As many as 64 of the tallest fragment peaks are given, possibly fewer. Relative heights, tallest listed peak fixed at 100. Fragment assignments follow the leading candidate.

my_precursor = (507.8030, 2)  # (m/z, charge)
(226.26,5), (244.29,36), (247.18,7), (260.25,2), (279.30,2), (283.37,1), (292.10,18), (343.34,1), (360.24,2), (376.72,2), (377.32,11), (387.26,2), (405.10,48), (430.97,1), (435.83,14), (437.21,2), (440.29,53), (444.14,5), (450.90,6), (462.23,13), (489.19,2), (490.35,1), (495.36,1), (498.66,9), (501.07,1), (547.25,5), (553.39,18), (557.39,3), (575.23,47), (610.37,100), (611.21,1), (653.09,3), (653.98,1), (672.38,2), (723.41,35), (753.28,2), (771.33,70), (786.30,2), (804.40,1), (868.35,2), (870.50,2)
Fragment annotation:
226.26,y2-H2O+
244.29,y2+
292.10,b3+
377.32,a4+
405.10,b4+
435.83,y8++
440.29,y4+
444.14,b5-H2O+
462.23,b5+
498.66,parent-H2O++
547.25,a6+
553.39,y5+
557.39,b6-H2O+
575.23,b6+
610.37,y6+
611.21,y6+ isotope
672.38,b7+
723.41,y7+
771.33,b8+
Possible peptides:
1. SGFLGIPVPK [99%]
Modifications: none | Elemental formula: C49H79N11O12 | Precursor mass error: +0.5 ppm | Bond coverage: 7 of 9 | Protein match: Butyryl-CoA dehydrogenase (SAMN02745229_03520, A0A1M6DH61) | Protein positions: 48-57 | Observed mass: 1013.591 Da | Order taken from the database: S1-G2, P9-K10

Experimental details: Sample details: medium: YCFA medium. Digestion was done with trypsin. Fragmented using CID. Fragment m/z values are accurate only to about 0.5.